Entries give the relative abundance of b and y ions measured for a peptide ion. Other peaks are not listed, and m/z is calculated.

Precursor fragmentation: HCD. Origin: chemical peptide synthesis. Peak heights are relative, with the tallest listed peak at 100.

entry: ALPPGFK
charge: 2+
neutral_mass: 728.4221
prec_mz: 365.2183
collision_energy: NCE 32
peakList:
- [448.255, 100, "y4"]
- [147.113, 22, "y1"]
- [351.203, 15, "y3"]
- [294.181, 14, "y2"]
- [282.181, 11, "b3"]
- [436.255, 5, "b5"]
- [185.128, 2, "b2"]

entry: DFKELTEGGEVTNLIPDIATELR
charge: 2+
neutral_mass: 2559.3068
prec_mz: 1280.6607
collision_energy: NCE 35
peakList:
- [914.494, 100, "y8"]
- [702.414, 28, "y6"]
- [520.240, 25, "b4"]
- [1027.578, 15, "y9"]
- [589.330, 14, "y5"]
- [633.324, 14, "b5"]
- [288.203, 13, "y2"]
- [518.293, 8, "y4"]
- [175.119, 8, "y1"]
- [1355.753, 7, "y12"]
- [391.198, 7, "b3"]
- [734.372, 6, "b6"]
- [863.415, 6, "b7"]
- [1140.662, 5, "y10"]
- [1254.705, 5, "y11"]
- [1106.500, 4, "b10"]
- [817.441, 4, "y7"]
- [417.246, 3, "y3"]
- [1205.568, 3, "b11"]
- [1149.613, 2, "y21²⁺"]
- [1454.821, 2, "y13"]
- [920.436, 2, "b8"]
- [603.288, 2, "b11²⁺"]
- [263.103, 2, "b2"]
- [977.457, 2, "b9"]
- [1223.147, 1, "y22²⁺"]
- [1306.616, 1, "b12"]
- [1533.743, 1, "b14"]
- [1420.659, 1, "b13"]

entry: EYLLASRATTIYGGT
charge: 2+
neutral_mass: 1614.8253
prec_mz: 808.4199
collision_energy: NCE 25
peakList:
- [1219.668, 100, "b11"]
- [397.172, 77, "y4"]
- [1106.584, 31, "b10"]
- [293.113, 29, "b2"]
- [406.197, 26, "b3"]
- [1382.731, 26, "b12"]
- [1005.536, 23, "b9"]
- [1097.559, 23, "y11"]
- [1026.521, 16, "y10"]
- [1210.643, 15, "y12"]
- [177.087, 13, "y2"]
- [510.256, 10, "y5"]
- [904.489, 9, "b8"]
- [611.304, 8, "y6"]
- [553.796, 8, "b10²⁺"]
- [519.281, 7, "b4"]
- [833.452, 7, "b7"]
- [1439.753, 6, "b13"]
- [234.108, 6, "y3"]
- [1323.727, 6, "y13"]
- [120.066, 5, "y1"]
- [610.338, 5, "b11²⁺"]
- [939.489, 4, "y9"]
- [691.869, 4, "b12²⁺"]
- [590.318, 4, "b5"]
- [720.380, 4, "b13²⁺"]
- [748.891, 4, "b14²⁺"]
- [712.351, 3, "y7"]
- [503.272, 2, "b9²⁺"]
- [783.388, 1, "y8"]
- [1496.774, 1, "b14"]
- [677.350, 1, "b6"]
- [452.748, 1, "b8²⁺"]
- [662.367, 1, "y13²⁺"]
- [605.825, 1, "y12²⁺"]

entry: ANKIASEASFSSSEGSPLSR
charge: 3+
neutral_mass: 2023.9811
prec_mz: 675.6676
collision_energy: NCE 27
peakList:
- [616.341, 100, "y6"]
- [472.288, 43, "y4"]
- [745.384, 39, "y7"]
- [832.416, 38, "y8"]
- [919.448, 33, "y9"]
- [1006.480, 29, "y10"]
- [872.447, 20, "b9"]
- [559.320, 19, "y5"]
- [498.303, 15, "b5"]
- [920.458, 14, "y18²⁺"]
- [785.415, 10, "b8"]
- [236.648, 10, "y4²⁺"]
- [553.777, 9, "b11²⁺"]
- [427.266, 9, "b4"]
- [714.378, 9, "b7"]
- [1019.516, 8, "b10"]
- [262.151, 6, "y2"]
- [314.182, 6, "b3"]
- [1106.548, 6, "b11"]
- [436.727, 6, "b9²⁺"]
- [585.336, 5, "b6"]
- [460.228, 4, "y9²⁺"]
- [175.119, 4, "y1"]
- [186.087, 4, "b2"]
- [1153.548, 4, "y11"]
- [416.712, 4, "y8²⁺"]
- [577.278, 4, "y11²⁺"]
- [375.235, 3, "y3"]
- [503.744, 3, "y10²⁺"]
- [733.842, 2, "b15²⁺"]
- [393.211, 2, "b8²⁺"]
- [280.164, 2, "y5²⁺"]
- [510.261, 2, "b10²⁺"]
- [1193.580, 2, "b12"]
- [597.293, 2, "b12²⁺"]
- [1240.580, 2, "y12"]
- [856.410, 1, "y17²⁺"]
- [373.196, 1, "y7²⁺"]
- [357.693, 1, "b7²⁺"]
- [705.331, 1, "b14²⁺"]
- [620.794, 1, "y12²⁺"]
- [777.358, 1, "b16²⁺"]

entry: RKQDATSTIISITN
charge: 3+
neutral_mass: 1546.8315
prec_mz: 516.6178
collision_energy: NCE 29
peakList:
- [133.061, 100, "y1"]
- [234.108, 58, "y2"]
- [501.272, 29, "b9²⁺"]
- [601.330, 21, "b11²⁺"]
- [557.814, 15, "b10²⁺"]
- [1001.537, 11, "b9"]
- [1114.621, 8, "b10"]
- [444.730, 7, "b8²⁺"]

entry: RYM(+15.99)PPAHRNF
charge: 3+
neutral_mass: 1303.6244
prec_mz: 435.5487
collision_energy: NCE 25
peakList:
- [467.207, 100, "b3"]
- [573.289, 75, "y4"]
- [234.107, 55, "b3²⁺"]
- [741.379, 50, "y6"]
- [644.326, 47, "y5"]
- [419.720, 40, "y7²⁺"]
- [287.148, 27, "y4²⁺"]
- [838.432, 21, "y7"]
- [320.172, 15, "b2"]
- [371.193, 13, "y6²⁺"]
- [570.280, 13, "b9²⁺"]
- [732.350, 12, "b6"]
- [282.634, 7, "b4²⁺"]
- [331.160, 7, "b5²⁺"]
- [513.259, 6, "b8²⁺"]
- [166.086, 6, "y1"]
- [564.260, 5, "b4"]
- [493.237, 3, "y8²⁺"]
- [574.769, 3, "y9²⁺"]

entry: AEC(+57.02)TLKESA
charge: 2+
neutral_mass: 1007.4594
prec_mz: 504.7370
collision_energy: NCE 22
peakList:
- [404.697, 100, "y7²⁺"]
- [808.387, 100, "y7"]
- [201.087, 68, "b2"]
- [648.356, 42, "y6"]
- [460.213, 41, "b8²⁺"]
- [832.387, 33, "b7"]
- [434.225, 28, "y4"]
- [361.118, 27, "b3"]
- [469.218, 21, "y8²⁺"]
- [177.087, 20, "y2"]
- [547.309, 18, "y5"]
- [575.249, 14, "b5"]
- [919.419, 12, "b8"]
- [462.165, 9, "b4"]

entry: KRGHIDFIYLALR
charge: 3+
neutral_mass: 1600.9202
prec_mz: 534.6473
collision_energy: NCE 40
peakList:
- [175.119, 100, "y1"]
- [635.388, 33, "y5"]
- [354.201, 20, "b6²⁺"]
- [288.203, 18, "y2"]
- [707.395, 17, "b6"]
- [472.324, 13, "y4"]
- [427.735, 13, "b7²⁺"]
- [359.240, 12, "y3"]
- [854.463, 8, "b7"]
- [479.284, 7, "b4"]
- [895.540, 7, "y7"]
- [748.472, 6, "y6"]
- [296.688, 4, "b5²⁺"]
- [737.420, 4, "y12²⁺"]